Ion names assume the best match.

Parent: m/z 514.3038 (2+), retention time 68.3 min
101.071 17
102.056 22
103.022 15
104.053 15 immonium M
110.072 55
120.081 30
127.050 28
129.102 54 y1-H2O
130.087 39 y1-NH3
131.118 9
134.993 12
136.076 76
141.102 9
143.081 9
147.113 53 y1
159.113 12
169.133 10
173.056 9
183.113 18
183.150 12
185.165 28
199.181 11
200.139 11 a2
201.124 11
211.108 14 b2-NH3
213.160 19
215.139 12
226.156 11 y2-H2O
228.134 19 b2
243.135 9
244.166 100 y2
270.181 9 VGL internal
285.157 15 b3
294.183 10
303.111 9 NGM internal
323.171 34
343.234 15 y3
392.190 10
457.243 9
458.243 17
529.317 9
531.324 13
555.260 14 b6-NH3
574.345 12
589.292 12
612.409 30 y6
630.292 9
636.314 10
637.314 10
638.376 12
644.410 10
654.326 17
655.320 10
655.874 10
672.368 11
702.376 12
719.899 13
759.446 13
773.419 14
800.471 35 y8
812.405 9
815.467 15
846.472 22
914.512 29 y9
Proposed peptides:
- INGMVGLVPK (prob. 0.99)
Monoisotopic mass: 1026.5896 Da; Precursor error: +3.4 ppm; Share of listed intensity explained: 38%; Cleavages seen: 7 of 9; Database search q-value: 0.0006; From protein: SH2/SH3 adapter protein Nck1 (Nck1, Q99M51); Residues: 235-244; Protein's organism: Mus musculus; Observed mass: 1026.593 Da; Order taken from the database: V5-L7

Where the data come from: Origin (species): Mus musculus. The enzyme used for digestion was trypsin. The fragmentation method was HCD, and the measurements were made on Q Exactive HF.